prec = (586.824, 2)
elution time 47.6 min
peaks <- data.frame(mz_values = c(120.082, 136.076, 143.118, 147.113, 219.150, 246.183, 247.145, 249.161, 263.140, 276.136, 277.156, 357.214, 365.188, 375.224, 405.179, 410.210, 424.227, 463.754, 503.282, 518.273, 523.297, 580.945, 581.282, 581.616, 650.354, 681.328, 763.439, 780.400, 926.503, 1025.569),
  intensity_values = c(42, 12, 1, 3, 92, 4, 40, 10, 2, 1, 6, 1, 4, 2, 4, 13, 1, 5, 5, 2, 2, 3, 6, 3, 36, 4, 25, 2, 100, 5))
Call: FVYIFQEVK, probability 0.99
Modifications: none | Monoisotopic mass: 1171.6277 Da | Backbone bonds with an ion: 8 of 8 | Protein's organism: Homo sapiens | Precursor neutral mass: 1171.633 Da | Order not fixed by the main ion series: none
Peak labels:
147.113: y1
246.183: y2
375.224: y3
503.282: y4
650.354: y5
763.439: y6
926.503: y7
463.754: y7++
1025.569: y8
247.145: b2
410.210: b3
523.297: b4
357.214: y3-H2O
219.150: a2
249.161: internal YI-CO
263.140: internal VY
276.136: internal FQ
277.156: internal YI
405.179: internal FQE
424.227: internal YIF
120.082: imm F
136.076: imm Y

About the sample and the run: Sample source (organism): Homo sapiens. These are HCD spectra.